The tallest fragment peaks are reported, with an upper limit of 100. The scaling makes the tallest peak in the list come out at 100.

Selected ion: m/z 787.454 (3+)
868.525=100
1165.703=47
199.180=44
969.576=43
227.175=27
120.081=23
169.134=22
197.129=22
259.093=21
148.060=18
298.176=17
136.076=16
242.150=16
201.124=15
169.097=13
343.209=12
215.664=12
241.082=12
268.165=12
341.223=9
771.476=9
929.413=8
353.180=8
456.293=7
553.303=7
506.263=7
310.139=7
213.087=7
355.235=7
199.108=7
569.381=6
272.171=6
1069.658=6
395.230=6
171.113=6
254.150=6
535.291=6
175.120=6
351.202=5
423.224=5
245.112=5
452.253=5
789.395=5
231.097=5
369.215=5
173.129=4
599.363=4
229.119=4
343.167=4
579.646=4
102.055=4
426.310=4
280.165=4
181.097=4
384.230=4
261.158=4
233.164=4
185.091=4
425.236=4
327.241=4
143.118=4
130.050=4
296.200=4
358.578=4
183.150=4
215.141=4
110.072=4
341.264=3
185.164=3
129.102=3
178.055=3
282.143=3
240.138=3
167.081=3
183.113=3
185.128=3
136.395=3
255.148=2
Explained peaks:
mz,ion
102.055,imm(E)
175.120,y1
199.180,a2
227.175,b2
255.148,y2-NH3
268.165,internal PAV
272.171,y2
280.165,internal VTP-H2O
282.143,internal PSP
298.176,internal VTP
343.209,y3
353.180,internal PSPA
369.215,internal PAVT
395.230,internal PVTP
452.253,internal PSPAV
456.293,y4
553.303,internal PSPAVT
569.381,y5
771.476,y7
868.525,y8
969.576,y9
1165.703,y11
Shortlist:
1. LILSSEPSPAVTPVTPTTLIAPR 90%
Matched intensity: 49% | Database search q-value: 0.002 | From protein: Sorting nexin-2 (Snx2, Q9CWK8) | Peptide ends: one end was not made by the enzyme | Stretches of unproven order: L3-T12, P13-V14

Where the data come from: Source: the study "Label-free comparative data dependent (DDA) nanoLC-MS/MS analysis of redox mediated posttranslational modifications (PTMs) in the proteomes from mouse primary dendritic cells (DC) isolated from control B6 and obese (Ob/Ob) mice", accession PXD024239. Taxonomy: Mus musculus. Proteolysis was carried out with trypsin. MS instrument: Q Exactive HF.